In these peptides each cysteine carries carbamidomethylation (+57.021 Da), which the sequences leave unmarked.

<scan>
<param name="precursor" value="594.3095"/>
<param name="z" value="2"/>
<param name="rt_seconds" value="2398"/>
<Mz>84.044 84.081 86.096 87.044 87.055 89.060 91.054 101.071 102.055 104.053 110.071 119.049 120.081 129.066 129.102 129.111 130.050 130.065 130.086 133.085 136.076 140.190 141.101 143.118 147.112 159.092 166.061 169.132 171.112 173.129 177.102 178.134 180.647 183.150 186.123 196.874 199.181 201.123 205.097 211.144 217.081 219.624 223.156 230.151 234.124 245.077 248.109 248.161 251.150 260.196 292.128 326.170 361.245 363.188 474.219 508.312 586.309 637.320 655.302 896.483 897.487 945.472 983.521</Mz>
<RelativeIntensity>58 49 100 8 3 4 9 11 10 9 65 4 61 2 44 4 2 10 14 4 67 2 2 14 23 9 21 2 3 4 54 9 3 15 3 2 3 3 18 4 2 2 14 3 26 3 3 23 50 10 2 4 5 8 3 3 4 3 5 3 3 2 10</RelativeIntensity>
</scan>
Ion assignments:
K-NH3 immonium	84.081
L/I immonium	86.096
M immonium	104.053
F immonium	120.081
y1-H2O	129.102
y1-NH3	130.086
y1	147.112
a2	177.102
b2	205.097
y2	260.196
b3	292.128
y3	361.245
y4	508.312
y8	896.483
y8 13C	897.487
y9	983.521
Possible identities:
1) GFSGMLSFTLK - 99%
Formula: C55H86N12O15S
Precursor mass error: -1.0 ppm
Explained intensity: 44%
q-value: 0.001
Measured neutral mass: 1186.604 Da

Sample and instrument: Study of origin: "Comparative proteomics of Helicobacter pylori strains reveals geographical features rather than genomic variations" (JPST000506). Experimental condition: organism: Helicobacter pylori. Cleaved with trypsin.